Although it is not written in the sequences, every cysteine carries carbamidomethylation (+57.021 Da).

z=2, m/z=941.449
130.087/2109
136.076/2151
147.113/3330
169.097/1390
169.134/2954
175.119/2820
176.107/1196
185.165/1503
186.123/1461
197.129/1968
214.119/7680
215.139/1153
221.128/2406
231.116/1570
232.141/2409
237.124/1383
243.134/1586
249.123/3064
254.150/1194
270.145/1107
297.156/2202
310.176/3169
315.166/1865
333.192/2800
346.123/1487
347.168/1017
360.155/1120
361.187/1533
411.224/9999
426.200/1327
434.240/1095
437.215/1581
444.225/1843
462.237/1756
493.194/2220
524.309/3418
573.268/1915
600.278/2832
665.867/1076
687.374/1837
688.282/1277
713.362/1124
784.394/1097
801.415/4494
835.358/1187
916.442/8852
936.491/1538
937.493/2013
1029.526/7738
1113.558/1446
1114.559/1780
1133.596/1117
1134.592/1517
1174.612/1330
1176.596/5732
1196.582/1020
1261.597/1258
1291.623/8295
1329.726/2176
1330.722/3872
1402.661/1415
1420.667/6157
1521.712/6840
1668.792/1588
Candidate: GGVFTEDFIDNYITYK (prob. 99%)
PTMs: none; Molecular formula: C88H124N18O28; Theoretical neutral mass: 1880.8832 Da; Matched intensity: 68%; Bonds covered: 13 of 15; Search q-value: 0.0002; Order not fixed by the main ion series: G1-V3
Fragment annotation: 147.113: y1, 310.176: y2, 411.224: y3, 524.309: y4, 687.374: y5, 801.415: y6, 916.442: y7, 1029.526: y8, 1176.596: y9, 1291.623: y10, 1420.667: y11, 1521.712: y12, 1668.792: y13, 214.119: b3, 361.187: b4, 462.237: b5, 130.087: y1-NH3, 784.394: y6-NH3, 1402.661: y11-H2O, 444.225: b5-H2O, 573.268: b6-H2O, 835.358: b8-H2O, 186.123: a3, 333.192: a4, 434.240: a5, 197.129: internal IT-H2O, 215.139: internal IT, 221.128: internal FT-CO, 249.123: internal FT, 346.123: internal TED, 493.194: internal FTED, 136.076: Imm-Y

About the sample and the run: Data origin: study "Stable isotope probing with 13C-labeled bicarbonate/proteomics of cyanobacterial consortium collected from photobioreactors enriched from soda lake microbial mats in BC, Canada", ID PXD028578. Origin (species): Phormidium sp. OSCR. Proteolytic enzyme: trypsin. Instrument used: Q Exactive. Fragmentation used: HCD.